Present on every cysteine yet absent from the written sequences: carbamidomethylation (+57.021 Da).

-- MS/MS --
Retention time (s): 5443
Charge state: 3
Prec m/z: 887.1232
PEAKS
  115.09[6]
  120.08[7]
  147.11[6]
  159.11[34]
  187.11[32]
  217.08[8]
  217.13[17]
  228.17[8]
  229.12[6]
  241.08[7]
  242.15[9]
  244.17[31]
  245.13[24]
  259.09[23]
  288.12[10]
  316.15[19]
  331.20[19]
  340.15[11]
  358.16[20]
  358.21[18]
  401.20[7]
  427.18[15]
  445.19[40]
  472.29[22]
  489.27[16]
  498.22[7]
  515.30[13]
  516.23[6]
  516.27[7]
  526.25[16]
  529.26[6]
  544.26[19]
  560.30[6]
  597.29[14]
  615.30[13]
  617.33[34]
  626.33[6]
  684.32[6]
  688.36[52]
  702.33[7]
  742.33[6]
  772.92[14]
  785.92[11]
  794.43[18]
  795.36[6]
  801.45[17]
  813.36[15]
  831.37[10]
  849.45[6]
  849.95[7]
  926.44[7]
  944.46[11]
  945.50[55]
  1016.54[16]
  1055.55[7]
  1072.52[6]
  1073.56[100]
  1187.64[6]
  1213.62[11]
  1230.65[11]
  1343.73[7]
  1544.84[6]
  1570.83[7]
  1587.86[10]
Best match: SVEEVASEIQPFLR[Deamidated]GAGSIAGASASPK
Posterior probability: 99%
Elemental formula: C115H187N31O41; Calculated mass: 2658.3501 Da; Precursor error: -0.9 ppm; Share of listed intensity explained: 90%; Backbone bonds with an ion: 22 of 26; Source protein: Desmoplakin (DSP, P15924); Species: Homo sapiens; Precursor neutral mass: 2658.348 Da; Stretches of unproven order: S1-V2, P11-F12, G17-S18, S23-A24
Annotated peaks:
120.08 immonium F
147.11 y_1
159.11 a_2
187.11 b_2
217.08 int. SE
217.13 int. PF-28
229.12 int. VE
241.08 int. EE-18
242.15 int. IQ
244.17 y_2
245.13 int. PF
259.09 int. EE
288.12 int. ASE
316.15 b_3
331.20 y_3
340.15 int. VEE-18
358.16 int. VEE
358.21 int. PFL
401.20 int. ASEI
427.18 b_4-18
445.19 b_4
489.27 y_5
515.30 int. PFLR[Deamidated]
516.27 a_5
526.25 b_5-18
544.26 b_5
560.30 y_6
597.29 b_6-18
615.30 b_6
617.33 y_7
684.32 b_7-18
688.36 y_8
702.33 b_7
785.92 y_17-17^2+
794.43 y_17^2+
801.45 y_9
813.36 b_8-18
831.37 b_8
849.45 y_18-18^2+
849.95 y_18-18^2+ iso1
926.44 b_9-18
944.46 b_9
945.50 y_11
1016.54 y_12
1055.55 y_13-18
1072.52 b_10
1073.56 y_13
1213.62 y_14-17
1230.65 y_14
1343.73 y_15
1570.83 y_17-17
1587.86 y_17

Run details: The sample derives from Homo sapiens. The sample: material: saliva; clinical group: healthy; fraction: 5. Protease used: trypsin. Acquired with HCD fragmentation.